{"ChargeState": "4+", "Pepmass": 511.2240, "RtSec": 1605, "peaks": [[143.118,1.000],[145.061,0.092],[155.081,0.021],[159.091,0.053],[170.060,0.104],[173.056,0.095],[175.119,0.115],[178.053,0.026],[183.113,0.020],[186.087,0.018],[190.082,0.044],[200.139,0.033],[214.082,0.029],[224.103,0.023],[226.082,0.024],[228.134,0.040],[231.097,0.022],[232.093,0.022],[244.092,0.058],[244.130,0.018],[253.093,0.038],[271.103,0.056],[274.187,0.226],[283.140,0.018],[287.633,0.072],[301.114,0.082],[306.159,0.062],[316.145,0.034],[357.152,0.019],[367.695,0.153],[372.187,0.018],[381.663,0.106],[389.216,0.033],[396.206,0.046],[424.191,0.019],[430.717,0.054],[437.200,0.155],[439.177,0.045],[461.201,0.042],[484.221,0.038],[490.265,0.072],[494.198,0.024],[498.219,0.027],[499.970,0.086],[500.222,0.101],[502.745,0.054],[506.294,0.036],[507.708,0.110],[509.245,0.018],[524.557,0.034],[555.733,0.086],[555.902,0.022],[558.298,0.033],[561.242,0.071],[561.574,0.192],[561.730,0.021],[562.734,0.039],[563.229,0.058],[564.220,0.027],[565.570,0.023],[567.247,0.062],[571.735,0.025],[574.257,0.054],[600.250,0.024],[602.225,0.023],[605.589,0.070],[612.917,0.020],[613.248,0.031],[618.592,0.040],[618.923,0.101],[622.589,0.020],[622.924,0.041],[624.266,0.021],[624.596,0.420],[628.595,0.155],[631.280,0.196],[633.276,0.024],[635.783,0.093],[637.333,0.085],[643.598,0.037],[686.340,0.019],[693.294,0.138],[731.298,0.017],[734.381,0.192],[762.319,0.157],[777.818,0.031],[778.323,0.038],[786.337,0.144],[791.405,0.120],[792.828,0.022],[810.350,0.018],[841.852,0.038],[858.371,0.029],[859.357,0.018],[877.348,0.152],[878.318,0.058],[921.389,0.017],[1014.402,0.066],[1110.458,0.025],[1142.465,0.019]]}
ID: [Carbamidomethyl]-IGDQWDKQHDMGHMMR (medium)
Precursor neutral mass: 2040.867 Da
Ion assignments:
mz,ion
143.118,a1
145.061,int(GD-CO)
159.091,W immonium
173.056,int(GD)
175.119,y1
200.139,a2
228.134,b2
244.092,int(DQ)
244.130,int(DK)
253.093,int(HD)
287.633,y4^2+
301.114,int(GDQ)
306.159,y2
316.145,y5^2+
372.187,int(DKQ)
381.663,y6^2+
424.191,y10^3+
437.200,y3
439.177,y7^2+
507.708,y8^2+
509.245,int(DKQH)
524.557,y12^3+
562.734,y9-H2O^2+
567.247,y13^3+
571.735,y9^2+
574.257,y4
605.589,y14^3+
624.596,y15^3+
631.280,y5
635.783,y10^2+
693.294,y11^2+
762.319,y6
777.818,y12-NH3^2+
778.323,y12-NH3^2+ 13C
786.337,y12^2+
841.852,y13-NH3^2+
877.348,y7
1014.402,y8
1142.465,y9

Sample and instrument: The biological source of the sample is Homo sapiens. The digestion used trypsin. The data were collected using HCD fragmentation.